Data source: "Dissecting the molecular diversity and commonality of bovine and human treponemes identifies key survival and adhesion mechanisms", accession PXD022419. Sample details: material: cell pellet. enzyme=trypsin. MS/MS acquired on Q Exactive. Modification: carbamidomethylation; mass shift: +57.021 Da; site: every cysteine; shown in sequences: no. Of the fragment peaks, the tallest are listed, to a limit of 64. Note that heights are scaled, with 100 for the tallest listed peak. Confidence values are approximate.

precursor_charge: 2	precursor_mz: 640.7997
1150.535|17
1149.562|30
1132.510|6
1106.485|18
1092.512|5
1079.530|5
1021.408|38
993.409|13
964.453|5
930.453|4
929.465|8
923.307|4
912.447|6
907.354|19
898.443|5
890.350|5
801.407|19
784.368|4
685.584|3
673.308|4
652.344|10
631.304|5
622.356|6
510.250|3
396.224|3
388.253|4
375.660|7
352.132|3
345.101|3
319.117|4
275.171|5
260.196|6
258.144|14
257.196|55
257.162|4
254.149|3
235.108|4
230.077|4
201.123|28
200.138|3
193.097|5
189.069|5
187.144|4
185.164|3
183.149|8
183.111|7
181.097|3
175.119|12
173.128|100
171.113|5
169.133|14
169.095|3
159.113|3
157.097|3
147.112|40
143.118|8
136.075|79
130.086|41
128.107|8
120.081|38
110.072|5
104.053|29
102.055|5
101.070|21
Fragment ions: 147.112 = y1 +K, 260.196 = y2 +L, 801.407 = y6, 929.465 = y7 +Q, 1092.512 = y8 +Y, 1149.562 = y9 +G, 189.069 = b2 +MG, 352.132 = b3 +Y, 907.354 = b7, 1021.408 = b8 +N, 130.086 = y1-NH3, 912.447 = y7-NH3, 1132.510 = y9-NH3, 890.350 = b7-NH3, 993.409 = a8, 101.070 = imm Q, 104.053 = imm M, 136.075 = imm Y
First choice: MGYQYIENLK plus a sodium ion in place of a proton (+21.982 Da), site not determined
Conf.: 0.90